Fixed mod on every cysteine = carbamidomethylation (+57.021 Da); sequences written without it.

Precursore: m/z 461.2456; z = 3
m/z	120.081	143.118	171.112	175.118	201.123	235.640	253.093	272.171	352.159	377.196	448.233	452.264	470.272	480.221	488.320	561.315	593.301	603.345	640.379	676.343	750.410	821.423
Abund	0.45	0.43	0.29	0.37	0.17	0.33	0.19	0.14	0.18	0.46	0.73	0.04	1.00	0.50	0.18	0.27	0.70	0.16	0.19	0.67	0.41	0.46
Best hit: DHVQLLDLAMAR
Match confidence: 0.99
Mods: none
Formula: C59H100N18O18S
Monoisotopic mass: 1380.7184 Da
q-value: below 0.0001
Protein: Ribosomal RNA large subunit methyltransferase K/L (rlmL, Q88L39)
Protein's organism: Pseudomonas putida
Measured neutral mass: 1380.715 Da
Order taken from the database: D1-H2, M10-A11
Marked peaks: y1 = 175.118, y3 = 377.196, y4 = 448.233, y5 = 561.315, y6 = 676.343, b2 = 253.093, b3 = 352.159, b4 = 480.221, b5 = 593.301, b7 = 821.423

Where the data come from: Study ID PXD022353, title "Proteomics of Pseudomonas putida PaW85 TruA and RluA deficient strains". The sample was sourced from Pseudomonas putida KT2440. Sample conditions: strain: PaW85 (KT2440 isogenic); material: whole cells; genotype: rluA deletion; medium: M9 glucose + casamino acids; time: mid-log phase. Proteolysis: trypsin. Instrument: LTQ Orbitrap XL.